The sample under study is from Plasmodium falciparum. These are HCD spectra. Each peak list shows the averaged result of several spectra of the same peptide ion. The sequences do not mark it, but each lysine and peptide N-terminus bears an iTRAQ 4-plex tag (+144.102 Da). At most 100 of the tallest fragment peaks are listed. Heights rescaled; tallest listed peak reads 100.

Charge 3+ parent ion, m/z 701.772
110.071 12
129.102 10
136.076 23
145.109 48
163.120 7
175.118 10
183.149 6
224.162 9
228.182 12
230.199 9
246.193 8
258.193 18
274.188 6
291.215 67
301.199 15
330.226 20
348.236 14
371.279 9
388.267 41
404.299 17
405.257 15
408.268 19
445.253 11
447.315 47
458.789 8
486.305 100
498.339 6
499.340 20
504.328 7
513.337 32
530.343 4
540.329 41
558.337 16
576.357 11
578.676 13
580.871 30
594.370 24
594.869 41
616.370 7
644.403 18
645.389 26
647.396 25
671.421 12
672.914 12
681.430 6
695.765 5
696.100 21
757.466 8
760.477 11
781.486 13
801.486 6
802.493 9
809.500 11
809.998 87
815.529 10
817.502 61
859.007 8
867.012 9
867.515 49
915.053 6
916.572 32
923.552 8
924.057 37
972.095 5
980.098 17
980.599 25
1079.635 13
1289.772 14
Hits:
1. IINGKPLYVGLAEKR - 99%
Mods: only the fixed ones
Molecular formula: C89[13C]9H167N24[15N]3O23
Calculated monoisotopic mass: 2102.2941 Da
Explained intensity: 45%
Cleavages seen: 13 of 14
Matched peaks:
- 175.12: y1 +R
- 447.32: y2 +K
- 224.16: y2^2
- 576.36: y3 +E
- 647.40: y4 +A
- 760.48: y5 +L
- 817.50: y6 +G
- 916.57: y7 +V
- 458.79: y7^2
- 1079.64: y8 +Y
- 1289.77: y10 +PL
- 645.39: y10^2
- 781.49: y11^2 +K
- 810.00: y12^2 +G
- 540.33: y12^3
- 867.01: y13^2 +N
- 923.55: y14^2 +I
- 258.19: b1 +I
- 371.28: b2 +I
- 594.37: b8^2
- 801.49: y12-NH3^2
- 915.05: y14-NH3^2
- 504.33: b7-NH3^2
- 230.20: a1
- 695.77: parent-H2O^3
- 696.10: parent-NH3^3
- 330.23: internal GK
- 136.08: Y immonium
- 145.11: tag ion